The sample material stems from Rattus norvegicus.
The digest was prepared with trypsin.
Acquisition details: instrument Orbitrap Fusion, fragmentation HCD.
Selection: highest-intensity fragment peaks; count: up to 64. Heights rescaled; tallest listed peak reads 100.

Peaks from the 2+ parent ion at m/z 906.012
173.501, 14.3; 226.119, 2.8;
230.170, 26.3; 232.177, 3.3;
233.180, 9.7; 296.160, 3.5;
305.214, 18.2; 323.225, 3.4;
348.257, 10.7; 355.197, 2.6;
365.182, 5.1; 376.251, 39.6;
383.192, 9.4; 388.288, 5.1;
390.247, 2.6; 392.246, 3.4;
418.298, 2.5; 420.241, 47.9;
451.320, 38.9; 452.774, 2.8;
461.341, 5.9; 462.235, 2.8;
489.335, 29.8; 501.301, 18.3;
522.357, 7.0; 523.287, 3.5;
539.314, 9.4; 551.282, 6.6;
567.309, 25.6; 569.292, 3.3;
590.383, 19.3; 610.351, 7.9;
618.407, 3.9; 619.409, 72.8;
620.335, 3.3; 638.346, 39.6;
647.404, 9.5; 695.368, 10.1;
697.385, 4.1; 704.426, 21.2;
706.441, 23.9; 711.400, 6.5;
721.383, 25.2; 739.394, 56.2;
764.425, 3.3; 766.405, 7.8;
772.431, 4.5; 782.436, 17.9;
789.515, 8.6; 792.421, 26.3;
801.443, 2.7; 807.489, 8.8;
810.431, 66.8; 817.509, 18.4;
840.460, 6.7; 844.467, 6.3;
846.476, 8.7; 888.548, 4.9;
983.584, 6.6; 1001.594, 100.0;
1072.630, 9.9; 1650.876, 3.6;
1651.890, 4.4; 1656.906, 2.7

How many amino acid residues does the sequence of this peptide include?
12 residues long.

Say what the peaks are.
451.320 [y1], 522.357 [y2], 619.409 [y3], 706.441 [y4], 807.489 [y5], 452.774 [y6^2], 1001.594 [y7], 501.301 [y7^2], 1072.630 [y8], 420.241 [b1], 567.309 [b2], 638.346 [b3], 739.394 [b4], 810.431 [b5], 983.584 [y7-18], 620.335 [b3-18], 721.383 [b4-18], 792.421 [b5-18], 392.246 [a1], 539.314 [a2], 610.351 [a3], 711.400 [a4], 782.436 [a5], 296.160 [internal PPT], 383.192 [internal PPTS], 551.282 [internal PPTSPA], 305.214 [intact tag]

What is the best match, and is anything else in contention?
(tmtpro)-DFATAPPTSPAK(tmtpro) (very high)